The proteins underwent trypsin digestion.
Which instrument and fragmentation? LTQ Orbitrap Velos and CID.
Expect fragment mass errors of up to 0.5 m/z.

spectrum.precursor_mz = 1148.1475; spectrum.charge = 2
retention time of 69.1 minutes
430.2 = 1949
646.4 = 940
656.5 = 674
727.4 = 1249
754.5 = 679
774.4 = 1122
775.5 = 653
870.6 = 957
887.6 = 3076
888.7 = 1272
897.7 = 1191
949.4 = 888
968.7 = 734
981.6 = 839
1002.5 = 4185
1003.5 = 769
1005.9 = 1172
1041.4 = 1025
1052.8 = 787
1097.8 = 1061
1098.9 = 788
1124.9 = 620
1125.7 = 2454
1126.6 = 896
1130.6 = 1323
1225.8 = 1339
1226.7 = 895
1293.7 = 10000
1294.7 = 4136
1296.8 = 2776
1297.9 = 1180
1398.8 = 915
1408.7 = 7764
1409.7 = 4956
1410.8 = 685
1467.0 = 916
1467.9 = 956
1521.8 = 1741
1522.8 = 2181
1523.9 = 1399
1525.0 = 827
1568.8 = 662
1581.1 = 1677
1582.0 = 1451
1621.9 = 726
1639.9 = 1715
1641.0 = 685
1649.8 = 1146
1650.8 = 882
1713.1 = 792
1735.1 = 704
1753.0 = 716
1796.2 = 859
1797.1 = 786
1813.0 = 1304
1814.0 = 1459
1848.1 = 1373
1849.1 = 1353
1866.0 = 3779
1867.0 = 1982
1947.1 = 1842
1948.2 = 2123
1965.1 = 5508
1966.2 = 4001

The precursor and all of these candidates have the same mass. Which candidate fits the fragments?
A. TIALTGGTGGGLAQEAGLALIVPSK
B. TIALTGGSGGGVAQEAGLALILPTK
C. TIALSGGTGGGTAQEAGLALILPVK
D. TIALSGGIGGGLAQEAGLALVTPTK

A
Number of matched b and y ions: 22 for A, 6 for B, 5 for C and 5 for D.

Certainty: 0.99
Labelled peaks:
mz,ion
430.2,y4
656.5,y6
727.4,y7
754.5,b9-H2O
897.7,y9
949.4,y21^2
968.7,y10
981.6,b12-H2O
1005.9,y22^2
1041.4,y23^2
1052.8,b13-H2O
1097.8,y11
1098.9,y11 isotope
1225.8,y12
1226.7,y12 isotope
1296.8,y13
1297.9,y13 isotope
1398.8,b16
1467.0,y15
1467.9,y15 isotope
1523.9,y16
1525.0,y16 isotope
1568.8,b18
1581.1,y17
1582.0,y17 isotope
1621.9,b19-H2O
1639.9,b19
1641.0,b19 isotope
1735.1,b20-H2O
1753.0,b20
1796.2,y20
1797.1,y20 isotope
1848.1,b21-H2O
1849.1,b21-H2O isotope
1866.0,b21
1867.0,b21 isotope
1947.1,b22-H2O
1948.2,b22-H2O isotope
1965.1,b22
1966.2,b22 isotope